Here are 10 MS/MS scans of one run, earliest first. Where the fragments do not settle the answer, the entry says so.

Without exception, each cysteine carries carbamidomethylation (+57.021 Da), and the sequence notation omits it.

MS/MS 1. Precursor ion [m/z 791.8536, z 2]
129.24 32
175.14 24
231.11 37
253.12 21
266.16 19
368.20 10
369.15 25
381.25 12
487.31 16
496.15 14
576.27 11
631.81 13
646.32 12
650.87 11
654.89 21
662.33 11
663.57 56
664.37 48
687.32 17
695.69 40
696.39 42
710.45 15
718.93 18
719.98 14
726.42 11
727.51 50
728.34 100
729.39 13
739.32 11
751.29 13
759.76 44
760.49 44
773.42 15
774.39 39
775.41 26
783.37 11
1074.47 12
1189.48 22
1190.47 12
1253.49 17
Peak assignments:
- 129.24: y1-H2O
- 266.16: b2
- 381.25: b3
- 496.15: b4
- 718.93: b11^2 or y11-H2O^2
- 726.42: y5
Top hit: KHDDFVDRM[Oxidation]M[Oxidation]EK
Confidence in the match: 90%
Other candidates: none found
Precursor mass error: +0.7 ppm | Protein: Serine/threonine kinase YeaG (yeaG, P0ACY5) | Position in protein: 612-623 | Residues whose order the peaks leave open: K1-H2, F5-D7, R8-K12

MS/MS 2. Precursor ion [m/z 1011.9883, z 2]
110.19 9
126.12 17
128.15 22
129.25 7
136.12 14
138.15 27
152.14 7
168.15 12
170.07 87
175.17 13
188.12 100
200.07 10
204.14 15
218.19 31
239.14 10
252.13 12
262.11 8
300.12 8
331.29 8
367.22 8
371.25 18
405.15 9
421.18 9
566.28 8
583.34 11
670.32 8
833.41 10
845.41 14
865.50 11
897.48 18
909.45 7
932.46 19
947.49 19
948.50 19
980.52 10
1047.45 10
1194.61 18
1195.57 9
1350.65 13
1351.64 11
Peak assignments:
- 110.19: H immonium
- 136.12: Y immonium
- 175.17: y1
- 367.22: b3
- 670.32: y11-H2O^2
- 897.48: y7
Top hit: KTHNQGVFDVYSPDM[Oxidation]LR
Confidence in the match: 90%
Other candidates: none found
Precursor mass error: -0.4 ppm | Protein: PFL-like enzyme TdcE (tdcE, P42632) | Position in protein: 147-163 | Residues whose order the peaks leave open: K1-H3, N4-V10, Y11-L16

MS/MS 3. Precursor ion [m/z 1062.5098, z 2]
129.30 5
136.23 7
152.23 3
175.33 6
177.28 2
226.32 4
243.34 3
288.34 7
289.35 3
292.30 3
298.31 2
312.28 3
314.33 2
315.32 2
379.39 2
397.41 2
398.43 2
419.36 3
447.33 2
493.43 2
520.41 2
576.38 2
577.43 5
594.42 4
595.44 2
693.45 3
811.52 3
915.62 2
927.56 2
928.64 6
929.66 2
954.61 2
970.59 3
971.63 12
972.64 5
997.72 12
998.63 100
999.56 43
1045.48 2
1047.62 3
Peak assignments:
- 129.30: y1-H2O
- 136.23: Y immonium
- 177.28: a2
- 314.33: y3-H2O
- 315.32: y3-NH3
- 447.33: b4
- 520.41: y5
- 576.38: b5-H2O
- 577.43: b5-NH3
- 594.42: b5
- 693.45: b6
- 970.59: y9
Top hit: GFNKFVVQYATDSM[Oxidation]TSQGK
Confidence in the match: 90%
Other candidates: none found
Precursor mass error: +2.7 ppm | Protein: Maltoporin (lamB, Q8X5W7) | Position in protein: 251-269 | Residues whose order the peaks leave open: G1-K4, V7-A10, T11-M14, T15-K19

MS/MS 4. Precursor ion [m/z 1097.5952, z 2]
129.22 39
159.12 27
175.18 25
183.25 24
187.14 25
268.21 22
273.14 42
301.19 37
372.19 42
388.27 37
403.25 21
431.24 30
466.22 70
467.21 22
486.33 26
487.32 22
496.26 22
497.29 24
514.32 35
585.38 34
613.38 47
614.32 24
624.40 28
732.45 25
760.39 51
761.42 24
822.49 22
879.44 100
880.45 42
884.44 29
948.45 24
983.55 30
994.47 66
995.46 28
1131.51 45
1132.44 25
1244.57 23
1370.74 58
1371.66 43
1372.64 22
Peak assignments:
- 187.14: y2-NH3
- 388.27: y4
- 486.33: a5
- 487.32: y5
- 496.26: b5-H2O
- 497.29: b5-NH3
- 514.32: b5
- 585.38: a6
- 613.38: b6
- 614.32: b6 isotope
- 624.40: y6
- 732.45: a7
- 760.39: b7
- 761.42: b7 isotope
- 884.44: y8
Top hit: KLNSAVFPGGQGGPLM[Oxidation]HVIAGK
Confidence in the match: 90%
Other candidates: none found
Precursor mass error: +1.4 ppm | Protein: Serine hydroxymethyltransferase (glyA, Q8XA55) | Position in protein: 251-272 | Residues whose order the peaks leave open: K1-A5, P8-P14, L15-M16, I19-K22

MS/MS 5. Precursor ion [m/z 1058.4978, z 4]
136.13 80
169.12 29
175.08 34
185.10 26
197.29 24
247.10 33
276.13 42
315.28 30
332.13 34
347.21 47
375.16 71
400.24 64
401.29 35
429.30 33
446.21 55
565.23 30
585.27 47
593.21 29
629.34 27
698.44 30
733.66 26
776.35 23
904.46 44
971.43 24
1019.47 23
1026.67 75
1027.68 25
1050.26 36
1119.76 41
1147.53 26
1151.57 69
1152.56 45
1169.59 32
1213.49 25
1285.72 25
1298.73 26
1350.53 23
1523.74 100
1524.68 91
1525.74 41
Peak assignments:
- 136.13: Y immonium
- 169.12: b2-H2O
- 175.08: y1
- 315.28: y5^2
- 332.13: b3-H2O
- 400.24: y3
- 629.34: y5
- 733.66: b13^2
- 776.35: y6
- 904.46: y7
- 1019.47: y8
- 1147.53: y9
- 1285.72: y21^2
Top hit: VSYIKLDAATM[Oxidation]QQPVSDADIQSYYDQHQDQFTQPQR
Confidence in the match: 45%
Other candidates: VSYIKLDAATM[Oxidation]QQPVSDADLQSYYDQHQDQFTQPQR (45%)

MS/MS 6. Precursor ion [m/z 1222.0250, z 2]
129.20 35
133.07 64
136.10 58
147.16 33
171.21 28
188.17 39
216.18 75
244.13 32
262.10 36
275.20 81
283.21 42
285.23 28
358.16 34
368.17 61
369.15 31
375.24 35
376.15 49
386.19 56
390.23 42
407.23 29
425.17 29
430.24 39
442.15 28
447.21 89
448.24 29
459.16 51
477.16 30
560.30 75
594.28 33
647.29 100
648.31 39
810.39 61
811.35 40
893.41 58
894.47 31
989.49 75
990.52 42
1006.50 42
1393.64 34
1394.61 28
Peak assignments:
- 136.10: Y immonium
- 147.16: y1
- 188.17: a2
- 216.18: b2
- 275.20: y3
- 358.16: b3-H2O
- 376.15: b3
- 390.23: y4
- 447.21: y5
- 448.24: y5 isotope
- 459.16: b4-H2O
- 477.16: b4
- 560.30: y6
- 647.29: y7
- 648.31: y7 isotope
- 810.39: y8
- 811.35: y8 isotope
Top hit: NTCTYCSVGCGLLM[Oxidation]YSLGDGAK
Confidence in the match: 90%
Other candidates: none found
Precursor mass error: +1.3 ppm | Residues whose order the peaks leave open: N1-T2, Y5-M14, G20-A21

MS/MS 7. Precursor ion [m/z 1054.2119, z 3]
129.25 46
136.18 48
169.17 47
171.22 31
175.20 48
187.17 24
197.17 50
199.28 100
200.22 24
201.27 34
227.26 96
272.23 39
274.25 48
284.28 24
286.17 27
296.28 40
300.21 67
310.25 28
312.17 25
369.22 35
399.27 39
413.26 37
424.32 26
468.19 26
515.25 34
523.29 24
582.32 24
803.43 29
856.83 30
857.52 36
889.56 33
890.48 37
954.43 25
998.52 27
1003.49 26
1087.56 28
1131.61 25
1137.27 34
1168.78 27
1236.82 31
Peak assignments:
- 136.18: Y immonium
- 175.20: y1
- 199.28: a2 or b4^2
- 227.26: b2
- 312.17: a3
- 468.19: y3-NH3
- 954.43: y8
- 1168.78: y20^2 or b11
Top hit: ILIGEVTVVDESEPFAHEKLSPTLAM[Oxidation]YR
Confidence in the match: 60%
Other candidates: none found

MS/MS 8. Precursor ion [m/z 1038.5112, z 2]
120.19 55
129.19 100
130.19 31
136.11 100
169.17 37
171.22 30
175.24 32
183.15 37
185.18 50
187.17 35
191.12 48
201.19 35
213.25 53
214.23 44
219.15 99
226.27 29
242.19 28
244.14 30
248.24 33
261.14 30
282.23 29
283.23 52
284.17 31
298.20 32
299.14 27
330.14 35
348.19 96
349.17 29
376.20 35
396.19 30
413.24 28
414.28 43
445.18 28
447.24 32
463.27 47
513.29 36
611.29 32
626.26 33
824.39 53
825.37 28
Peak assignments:
- 120.19: F immonium
- 129.19: y1-H2O
- 136.11: Y immonium
- 191.12: a2
- 201.19: b2-H2O
- 219.15: b2
- 330.14: b3-H2O
- 348.19: b3
- 447.24: b4
- 824.39: y7
- 825.37: y7 isotope
Top hit: AFEVLPTM[Oxidation]VM[Oxidation]TPYAAFQK
Confidence in the match: 60%
Other candidates: none found

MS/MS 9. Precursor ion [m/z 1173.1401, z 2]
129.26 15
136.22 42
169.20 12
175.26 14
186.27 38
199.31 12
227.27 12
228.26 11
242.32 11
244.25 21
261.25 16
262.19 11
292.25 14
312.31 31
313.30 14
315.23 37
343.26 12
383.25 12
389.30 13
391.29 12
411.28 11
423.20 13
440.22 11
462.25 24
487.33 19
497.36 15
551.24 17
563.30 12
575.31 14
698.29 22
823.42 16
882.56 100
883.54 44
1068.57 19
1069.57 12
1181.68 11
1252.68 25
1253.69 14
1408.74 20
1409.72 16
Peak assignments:
- 136.22: Y immonium
- 169.20: b2-NH3
- 175.26: y1
- 186.27: b2
- 315.23: b3
- 462.25: b4
- 487.33: y5
- 575.31: b5
- 882.56: y9
- 883.54: y9 isotope
- 1068.57: y11
- 1069.57: y11 isotope
- 1181.68: y12
- 1252.68: y13
- 1253.69: y13 isotope
- 1408.74: y15
- 1409.72: y15 isotope
Top hit: NAEFLQAYGVAIADGPLKGLAAR
Confidence in the match: 99%
Other candidates: none found
Precursor mass error: +5.0 ppm | Protein: Thiol peroxidase (tpx, P0A864) | Position in protein: 111-133 | Residues whose order the peaks leave open: N1-A2, Q6-Y8, G9-V10, A13-D14, G15-K18, G19-A22

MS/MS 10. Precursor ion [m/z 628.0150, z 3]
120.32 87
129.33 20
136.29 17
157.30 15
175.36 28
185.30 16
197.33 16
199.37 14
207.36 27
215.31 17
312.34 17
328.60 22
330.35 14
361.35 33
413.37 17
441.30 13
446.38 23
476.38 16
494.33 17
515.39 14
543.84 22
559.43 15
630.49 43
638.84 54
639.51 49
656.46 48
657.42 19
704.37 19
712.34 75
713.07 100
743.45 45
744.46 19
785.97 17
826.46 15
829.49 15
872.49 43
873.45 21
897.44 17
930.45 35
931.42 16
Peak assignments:
- 446.38: y4
- 559.43: y5
- 656.46: y6
- 657.42: y6 isotope
- 743.45: y7
- 744.46: y7 isotope
- 826.46: b9
- 872.49: y8
- 873.45: y8 isotope
- 897.44: b10
Top hit: EPGSTGLLAAIESPLGITR
Confidence in the match: 90%
Other candidates: none found
Precursor mass error: +1.3 ppm | Protein: Citrate lyase subunit beta (citE, P0A9I1) | Position in protein: 128-146 | Residues whose order the peaks leave open: E1-A9, G16-R19

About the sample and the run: Biological source: Escherichia coli. Experimental condition: material: cell pellet; medium: Mueller-Hinton II broth; time: overnight culture. Digested with trypsin. The fragmentation method was HCD, and the measurements were made on Orbitrap Fusion Lumos. Fragment m/z values are accurate only to about 0.5.